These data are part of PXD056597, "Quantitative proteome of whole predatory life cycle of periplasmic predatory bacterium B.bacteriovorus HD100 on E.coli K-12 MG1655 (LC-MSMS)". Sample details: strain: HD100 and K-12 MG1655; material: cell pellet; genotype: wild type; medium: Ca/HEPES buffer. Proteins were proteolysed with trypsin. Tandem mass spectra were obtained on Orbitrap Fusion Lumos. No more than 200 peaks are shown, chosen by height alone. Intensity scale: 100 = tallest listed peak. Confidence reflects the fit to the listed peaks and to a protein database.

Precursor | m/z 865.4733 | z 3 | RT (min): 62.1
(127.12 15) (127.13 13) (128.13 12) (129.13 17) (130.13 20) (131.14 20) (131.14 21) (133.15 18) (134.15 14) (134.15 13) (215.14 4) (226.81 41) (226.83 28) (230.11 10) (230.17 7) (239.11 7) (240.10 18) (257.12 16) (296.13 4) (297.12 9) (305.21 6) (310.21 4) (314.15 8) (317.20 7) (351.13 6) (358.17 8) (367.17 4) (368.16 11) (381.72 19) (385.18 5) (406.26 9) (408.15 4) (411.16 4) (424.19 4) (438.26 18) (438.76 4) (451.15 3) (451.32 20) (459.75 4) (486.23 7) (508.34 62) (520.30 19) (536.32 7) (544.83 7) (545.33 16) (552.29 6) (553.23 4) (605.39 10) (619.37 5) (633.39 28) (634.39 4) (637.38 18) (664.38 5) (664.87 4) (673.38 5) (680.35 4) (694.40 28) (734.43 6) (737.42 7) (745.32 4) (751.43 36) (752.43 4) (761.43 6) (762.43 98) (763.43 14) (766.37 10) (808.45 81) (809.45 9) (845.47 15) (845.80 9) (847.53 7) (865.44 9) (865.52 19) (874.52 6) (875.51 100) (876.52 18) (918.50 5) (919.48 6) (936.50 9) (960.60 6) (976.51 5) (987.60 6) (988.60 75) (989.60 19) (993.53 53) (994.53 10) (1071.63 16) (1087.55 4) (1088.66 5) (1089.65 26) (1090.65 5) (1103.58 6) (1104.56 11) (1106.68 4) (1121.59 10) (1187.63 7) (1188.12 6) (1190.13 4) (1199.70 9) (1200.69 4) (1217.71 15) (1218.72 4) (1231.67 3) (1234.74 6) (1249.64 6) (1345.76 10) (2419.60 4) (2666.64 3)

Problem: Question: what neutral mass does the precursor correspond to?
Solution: In daltons, 2593.398, from (m/z − 1.00728) × 3.

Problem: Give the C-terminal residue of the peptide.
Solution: Lysine, K.

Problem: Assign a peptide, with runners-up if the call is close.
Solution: {"[TMTpro]-TNIELLTQQQQGQGGGEGK[TMTpro]": "firm, 99%"}

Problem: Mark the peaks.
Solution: y1 +K[TMTpro] (451.32), y2 +G (508.34), y3 +E (637.38), y4 +G (694.40), y5 +G (751.43), y6 +G (808.45), y7 +Q (936.50), y8 +G (993.53), y9 +Q (1121.59), y10 +Q (1249.64), b1 +[TMTpro]-T (406.26), b2 +N (520.30), b3 +I (633.39), b4 +E (762.43), b5 +L (875.51), b6 +L (988.60), b7 +T (1089.65), b8 +Q (1217.71), b9 +Q (1345.76), y3-H2O (619.37), y7-H2O (918.50), y7-NH3 (919.48), y7-H2O++ (459.75), y8-NH3 (976.51), y9-H2O (1103.58), y9-NH3 (1104.56), y9-H2O++ (552.29), y11-H2O++ (680.35), b7-H2O (1071.63), b8-H2O (1199.70), a3 (605.39), a4 (734.43), a6 (960.60), internal-LT (215.14), internal-TQ (230.11), internal-QQ (257.12), internal-QQG (314.15), internal-TQQ (358.17), internal-QQQ (385.18), internal-TQQQ (486.23), tag ion (305.21), tag reporter (127.12), tag reporter (127.13), tag reporter (128.13), tag reporter (129.13), tag reporter (130.13), tag reporter (131.14), tag reporter (131.14), tag reporter (133.15), tag reporter (134.15), tag reporter (134.15), b3 iso1 (634.39), y5 iso1 (752.43), b4 iso1 (763.43), y6 iso1 (809.45), b5 iso1 (876.52), b6 iso1 (989.60), y8 iso1 (994.53), b7 iso1 (1090.65), b8-H2O iso1 (1200.69), b8 iso1 (1218.72)

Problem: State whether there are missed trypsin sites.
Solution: There are none.

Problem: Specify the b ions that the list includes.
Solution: b1, b2, b3, b4, b5, b6, b7, b8 and b9.

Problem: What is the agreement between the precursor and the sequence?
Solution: Since the calculated m/z is 865.4725, the error works out to +0.9 ppm.